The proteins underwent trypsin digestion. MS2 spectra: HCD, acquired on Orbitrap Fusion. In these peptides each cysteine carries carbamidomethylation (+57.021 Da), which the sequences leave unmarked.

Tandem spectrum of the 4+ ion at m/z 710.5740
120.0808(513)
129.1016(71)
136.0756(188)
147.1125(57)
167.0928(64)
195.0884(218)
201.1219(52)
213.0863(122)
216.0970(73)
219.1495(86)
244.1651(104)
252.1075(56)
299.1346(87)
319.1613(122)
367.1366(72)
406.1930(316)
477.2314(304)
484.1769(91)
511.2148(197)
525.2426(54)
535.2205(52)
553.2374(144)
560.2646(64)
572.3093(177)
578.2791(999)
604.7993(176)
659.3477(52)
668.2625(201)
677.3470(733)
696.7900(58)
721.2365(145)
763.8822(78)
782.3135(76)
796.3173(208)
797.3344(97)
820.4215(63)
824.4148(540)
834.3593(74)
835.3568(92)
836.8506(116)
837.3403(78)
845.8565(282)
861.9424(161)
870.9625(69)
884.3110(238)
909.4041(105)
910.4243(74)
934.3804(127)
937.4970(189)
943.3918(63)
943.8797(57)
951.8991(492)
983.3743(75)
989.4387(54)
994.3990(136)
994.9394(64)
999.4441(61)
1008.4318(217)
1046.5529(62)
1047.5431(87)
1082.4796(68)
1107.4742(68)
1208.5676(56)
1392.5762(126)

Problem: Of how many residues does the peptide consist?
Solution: Number of residues: 26.

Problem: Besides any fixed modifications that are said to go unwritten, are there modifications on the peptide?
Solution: The answer is no.

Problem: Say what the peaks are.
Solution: [(147.11, "y1 +K"), (319.16, "y3 +GD"), (406.19, "y4 +S"), (477.23, "y5 +A"), (578.28, "y6 +T"), (677.35, "y7 +V"), (824.41, "y8 +F"), (937.50, "y9 +L"), (195.09, "b2 +GH"), (252.11, "b3 +G"), (367.14, "b4 +D"), (553.24, "b6 +SV"), (668.26, "b7 +D"), (796.32, "b8 +Q"), (909.40, "b9 +L"), (535.22, "b10(2+) +C"), (1392.58, "b12 +WH"), (696.79, "b12(2+)"), (845.86, "b15(2+) +PSN"), (951.90, "b17(2+) +PD"), (1008.43, "b18(2+) +L"), (129.10, "y1-H2O"), (560.26, "y6-H2O"), (836.85, "b15-H2O(2+)"), (837.34, "b15-NH3(2+)"), (943.39, "b17-NH3(2+)"), (999.44, "b18-H2O(2+)"), (167.09, "a2"), (525.24, "a6"), (201.12, "int VT"), (213.09, "int PD"), (216.10, "int ASG"), (299.13, "int PSN"), (484.18, "int CWH"), (511.21, "int PSNPD"), (572.31, "int PDLFV"), (120.08, "Imm-F")]

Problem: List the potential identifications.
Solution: GHGDSVDQLCWHPSNPDLFVTASGDK (confidence 0.99)

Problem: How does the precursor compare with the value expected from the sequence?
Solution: theoretical_mz=710.5740; error=0.0 ppm.

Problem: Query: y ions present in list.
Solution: y1, y3, y4, y5, y6, y7, y8 and y9.

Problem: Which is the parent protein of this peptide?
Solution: THO complex subunit 3 (THOC3, Q96J01), residues 97 to 122.

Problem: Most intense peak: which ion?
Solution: You are looking at y6 at m/z 578.2791, which corresponds to the last 6 residues (TASGDK), charge 1+.